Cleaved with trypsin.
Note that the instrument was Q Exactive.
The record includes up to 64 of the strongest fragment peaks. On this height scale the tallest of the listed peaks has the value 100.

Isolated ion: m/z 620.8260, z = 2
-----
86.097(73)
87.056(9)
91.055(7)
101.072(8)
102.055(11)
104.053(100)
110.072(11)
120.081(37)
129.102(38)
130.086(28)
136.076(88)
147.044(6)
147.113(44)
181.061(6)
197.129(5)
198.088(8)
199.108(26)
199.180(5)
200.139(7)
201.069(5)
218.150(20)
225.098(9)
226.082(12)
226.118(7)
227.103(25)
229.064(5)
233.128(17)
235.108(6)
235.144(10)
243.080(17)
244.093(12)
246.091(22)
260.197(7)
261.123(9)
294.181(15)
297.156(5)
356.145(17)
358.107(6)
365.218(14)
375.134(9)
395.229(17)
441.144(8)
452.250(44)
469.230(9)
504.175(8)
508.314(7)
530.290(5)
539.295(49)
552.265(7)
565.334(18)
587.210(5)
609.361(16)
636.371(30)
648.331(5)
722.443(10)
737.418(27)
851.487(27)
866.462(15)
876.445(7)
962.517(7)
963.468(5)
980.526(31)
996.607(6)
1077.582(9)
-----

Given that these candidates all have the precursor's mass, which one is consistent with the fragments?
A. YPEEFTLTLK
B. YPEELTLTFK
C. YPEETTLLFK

B. Counting the matched b and y ions gives 8 for A, 11 for B and 8 for C.

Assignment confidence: very high, 99%
Labelled peaks: 86.097 is imm(L/I), 102.055 is imm(E), 120.081 is imm(F), 129.102 is y1-H2O, 130.086 is y1-NH3, 136.076 is imm(Y), 147.113 is y1, 199.108 is int(PE-CO), 227.103 is int(PE), 233.128 is a2, 261.123 is b2, 294.181 is y2, 356.145 is int(PEE), 395.229 is y3, 469.230 is int(PEEL), 508.314 is y4, 530.290 is y9-H2O^2, 539.295 is y9^2, 609.361 is y5, 722.443 is y6, 851.487 is y7, 962.517 is y8-H2O, 980.526 is y8, 1077.582 is y9